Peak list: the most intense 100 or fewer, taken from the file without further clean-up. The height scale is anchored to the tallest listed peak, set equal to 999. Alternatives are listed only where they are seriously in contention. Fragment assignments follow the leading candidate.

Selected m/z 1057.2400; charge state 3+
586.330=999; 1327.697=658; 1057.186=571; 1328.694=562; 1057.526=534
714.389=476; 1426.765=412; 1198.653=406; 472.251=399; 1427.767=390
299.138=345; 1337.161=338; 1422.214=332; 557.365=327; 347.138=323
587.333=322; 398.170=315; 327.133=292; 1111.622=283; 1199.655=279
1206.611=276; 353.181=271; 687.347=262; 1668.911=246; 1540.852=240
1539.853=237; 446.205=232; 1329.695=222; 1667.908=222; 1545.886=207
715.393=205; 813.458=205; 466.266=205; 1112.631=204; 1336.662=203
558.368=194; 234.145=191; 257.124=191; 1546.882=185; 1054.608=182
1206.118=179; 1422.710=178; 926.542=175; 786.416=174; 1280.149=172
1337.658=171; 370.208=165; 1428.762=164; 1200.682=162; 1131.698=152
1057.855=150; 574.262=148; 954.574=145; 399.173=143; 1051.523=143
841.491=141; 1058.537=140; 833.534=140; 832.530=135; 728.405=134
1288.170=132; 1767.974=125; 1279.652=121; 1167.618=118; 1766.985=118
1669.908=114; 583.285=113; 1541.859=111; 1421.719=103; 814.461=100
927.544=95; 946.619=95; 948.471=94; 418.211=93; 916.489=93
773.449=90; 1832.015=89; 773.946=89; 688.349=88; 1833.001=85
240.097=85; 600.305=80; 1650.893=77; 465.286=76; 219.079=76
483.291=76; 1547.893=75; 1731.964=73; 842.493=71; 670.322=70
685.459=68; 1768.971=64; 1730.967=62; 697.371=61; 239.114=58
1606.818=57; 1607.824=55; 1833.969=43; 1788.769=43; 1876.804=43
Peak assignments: 472.251 (y5), 600.305 (y6 +Q), 728.405 (y7 +K), 841.491 (y8 +L), 954.574 (y9 +I), 1545.886 (y14), 773.449 (y14^2), 1730.967 (y17 +GGA), 1832.015 (y18 +T), 916.489 (y18^2), 257.124 (b2 +QQ), 370.208 (b3 +I), 483.291 (b4 +I), 1426.765 (b28^2), 583.285 (y6-NH3), 239.114 (b2-H2O), 240.097 (b2-NH3), 353.181 (b3-NH3), 465.286 (b4-H2O), 466.266 (b4-NH3), 1421.719 (b14-H2O), 1606.818 (b17-H2O), 773.946 (y14^2 iso1), 842.493 (y8 iso1), 1546.882 (y14 iso1), 1547.893 (y14 iso2), 1607.824 (b17-H2O iso1), 1731.964 (y17 iso1)
Possible identities:
1. QQIILANQDGGTVTGGAPTFFVILKQPGNGK: probable, 90%
Precursor error: +1.6 ppm | Bonds covered: 12 of 30 | From protein: MAX gene-associated protein (Mga, A2AWL7) | Measured neutral mass: 3168.698 Da
Further peaks fit a co-eluting peptide: YYAVNFPMRDGIDDESYGQIFKPIISK (3+), giving 234.145 (y2), 327.133 (b2), 398.170 (b3), 557.365 (y5), 685.459 (y6), 832.530 (y7)

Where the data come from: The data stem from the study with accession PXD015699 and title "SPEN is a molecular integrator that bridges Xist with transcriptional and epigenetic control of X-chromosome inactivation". Sample from Mus musculus. Nuclear extracts from 50 million cells, sonication and Benzonase digestion, overnight GFP-trap magnetic agarose immunoprecipitation, five washes. Experimental condition: material: nuclear extract; extract: GFP-trap immunoprecipitate. Protein digestion was performed with trypsin. Note that the data were acquired on Q Exactive HF-X with HCD fragmentation.